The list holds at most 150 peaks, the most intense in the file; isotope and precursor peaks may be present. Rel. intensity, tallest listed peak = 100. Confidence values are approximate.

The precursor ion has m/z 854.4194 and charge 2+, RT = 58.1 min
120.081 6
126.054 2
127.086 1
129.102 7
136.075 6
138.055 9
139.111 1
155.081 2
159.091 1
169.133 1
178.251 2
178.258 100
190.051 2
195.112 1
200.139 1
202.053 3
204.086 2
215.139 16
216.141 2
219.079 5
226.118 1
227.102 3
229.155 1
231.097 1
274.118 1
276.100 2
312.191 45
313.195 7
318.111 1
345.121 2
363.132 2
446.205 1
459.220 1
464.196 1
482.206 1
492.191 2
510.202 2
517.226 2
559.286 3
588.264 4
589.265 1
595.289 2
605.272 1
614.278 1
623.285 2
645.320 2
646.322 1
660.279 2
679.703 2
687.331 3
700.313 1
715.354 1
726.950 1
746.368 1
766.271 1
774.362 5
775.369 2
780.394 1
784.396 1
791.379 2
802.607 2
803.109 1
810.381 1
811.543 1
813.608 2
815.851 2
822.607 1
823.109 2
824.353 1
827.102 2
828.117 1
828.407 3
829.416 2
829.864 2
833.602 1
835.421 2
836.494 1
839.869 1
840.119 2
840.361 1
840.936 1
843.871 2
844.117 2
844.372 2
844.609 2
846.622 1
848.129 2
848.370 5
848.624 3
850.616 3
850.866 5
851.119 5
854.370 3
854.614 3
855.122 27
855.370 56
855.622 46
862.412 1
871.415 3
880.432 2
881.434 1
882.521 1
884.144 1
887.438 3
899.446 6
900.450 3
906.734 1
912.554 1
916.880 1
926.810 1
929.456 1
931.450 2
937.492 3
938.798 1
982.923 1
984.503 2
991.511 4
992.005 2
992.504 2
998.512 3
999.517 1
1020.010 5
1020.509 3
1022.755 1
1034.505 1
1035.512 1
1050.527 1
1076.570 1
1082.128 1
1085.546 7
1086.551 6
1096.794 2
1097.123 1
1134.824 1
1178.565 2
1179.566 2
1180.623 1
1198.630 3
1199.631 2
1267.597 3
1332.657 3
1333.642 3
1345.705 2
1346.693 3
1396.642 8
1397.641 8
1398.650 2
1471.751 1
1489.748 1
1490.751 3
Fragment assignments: 215.139 -> y2, 312.191 -> y3, 700.313 -> y7, 828.407 -> y8, 899.446 -> y9, 998.512 -> y10, 1085.546 -> y11, 1198.630 -> y12, 1345.705 -> y13, 1489.748 -> y15, 219.079 -> b2, 276.100 -> b3, 363.132 -> b4, 510.202 -> b5, 623.285 -> b6, 1267.597 -> b13, 1396.642 -> b14, 1180.623 -> y12-H2O, 1471.751 -> y15-H2O, 810.381 -> y16-NH3++, 155.081 -> b2-CH4SO, 345.121 -> b4-H2O, 446.205 -> b5-CH4SO, 492.191 -> b5-H2O, 559.286 -> b6-CH4SO, 605.272 -> b6-H2O, 646.322 -> b7-CH4SO, 791.379 -> b8-H2O, 862.412 -> b9-H2O, 482.206 -> a5, 595.289 -> a6, 120.081 -> F immonium, 216.141 -> y2 M+1, 313.195 -> y3 M+1, 829.416 -> y8 M+1, 900.450 -> y9 M+1, 999.517 -> y10 M+1, 1086.551 -> y11 M+1, 1199.631 -> y12 M+1, 1397.641 -> b14 M+1, 1398.650 -> b14 M+2
Likeliest peptide: AM(ox)GSFLSVAKGSDEPPV
Confidence: 99%
Also possible: none in contention
Molecular formula: C74H118N18O26S; Calculated monoisotopic mass: 1706.8185 Da; Precursor mass error: +3.3 ppm; Explained intensity: 28%; Cleavages seen: 12 of 16; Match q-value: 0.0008; Protein match: Cytosol aminopeptidase (LAP3, P28838); Taxon: Homo sapiens; Measured neutral mass: 1706.824 Da; Order taken from the database: A1-M2, G11-D13, P16-V17

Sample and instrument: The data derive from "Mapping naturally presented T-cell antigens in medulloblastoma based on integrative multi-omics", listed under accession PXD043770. Source organism: Homo sapiens. Sample details: material: brain tumor tissue; clinical group: medulloblastoma; extract: HLA class II immunoprecipitation (Tü39 and L243). Digestion protocol: none (no protease). Mass spectrometer Orbitrap Fusion Lumos, fragmentation HCD.